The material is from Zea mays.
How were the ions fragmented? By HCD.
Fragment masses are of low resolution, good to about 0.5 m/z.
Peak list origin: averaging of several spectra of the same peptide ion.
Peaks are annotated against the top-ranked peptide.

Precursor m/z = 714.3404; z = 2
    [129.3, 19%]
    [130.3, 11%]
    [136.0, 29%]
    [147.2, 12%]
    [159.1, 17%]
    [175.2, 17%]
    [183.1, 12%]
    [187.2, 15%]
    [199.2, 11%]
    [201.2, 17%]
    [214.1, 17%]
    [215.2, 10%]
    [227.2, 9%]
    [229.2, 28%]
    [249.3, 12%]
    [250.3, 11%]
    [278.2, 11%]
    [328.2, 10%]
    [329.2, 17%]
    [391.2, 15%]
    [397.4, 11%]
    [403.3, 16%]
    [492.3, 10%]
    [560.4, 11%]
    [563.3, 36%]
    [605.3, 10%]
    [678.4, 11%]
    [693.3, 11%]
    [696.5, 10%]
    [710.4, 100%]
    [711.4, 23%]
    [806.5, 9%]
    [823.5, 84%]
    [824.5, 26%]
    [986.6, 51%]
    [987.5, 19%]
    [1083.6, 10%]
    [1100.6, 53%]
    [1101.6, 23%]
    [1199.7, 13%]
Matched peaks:
175.2,y1
403.3,y3
563.3,y4
710.4,y5
823.5,y6
986.6,y7
1100.6,y8
1199.7,y9
229.2,b2
328.2,b3
605.3,b5
806.5,y6-NH3
1083.6,y8-NH3
201.2,a2
711.4,y5 isotope
824.5,y6 isotope
987.5,y7 isotope
1101.6,y8 isotope
Match: IDVNYLFC[+57.0215]NNR
Posterior probability: 99%
Theoretical neutral mass: 1426.6663 Da